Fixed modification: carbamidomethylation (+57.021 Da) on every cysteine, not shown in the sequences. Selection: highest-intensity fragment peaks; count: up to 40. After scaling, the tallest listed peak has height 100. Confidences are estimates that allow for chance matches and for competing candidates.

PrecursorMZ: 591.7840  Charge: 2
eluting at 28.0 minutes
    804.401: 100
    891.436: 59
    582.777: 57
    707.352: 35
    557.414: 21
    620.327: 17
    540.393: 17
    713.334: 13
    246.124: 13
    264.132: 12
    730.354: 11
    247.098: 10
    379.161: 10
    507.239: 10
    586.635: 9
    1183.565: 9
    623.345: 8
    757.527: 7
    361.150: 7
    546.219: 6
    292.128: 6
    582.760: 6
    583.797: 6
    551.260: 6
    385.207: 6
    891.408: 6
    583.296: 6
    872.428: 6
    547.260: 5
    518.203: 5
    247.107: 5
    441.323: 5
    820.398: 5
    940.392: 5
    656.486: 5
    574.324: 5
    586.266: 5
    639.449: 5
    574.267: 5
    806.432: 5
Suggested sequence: QYSPSLRCTA
Assignment confidence: 0.99
Mods: only the fixed ones | Molecular formula: C49H79N15O17S | Theoretical neutral mass: 1181.5499 Da | Bonds covered: 6 of 9 | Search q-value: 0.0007
Matched peaks:
ion	m/z
a2	264.132
b2	292.128
b3-H2O	361.150
b3	379.161
int. SPSL	385.207
y4	507.239
b5-NH3	546.219
b9 2+	547.260
precursor-H2O 2+	582.777
y5	620.327
y6	707.352
y7	804.401
y8	891.436

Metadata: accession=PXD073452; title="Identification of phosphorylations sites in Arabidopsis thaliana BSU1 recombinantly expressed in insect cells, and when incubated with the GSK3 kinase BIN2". Material from Arabidopsis thaliana was analysed. Digestion protease: chymotrypsin.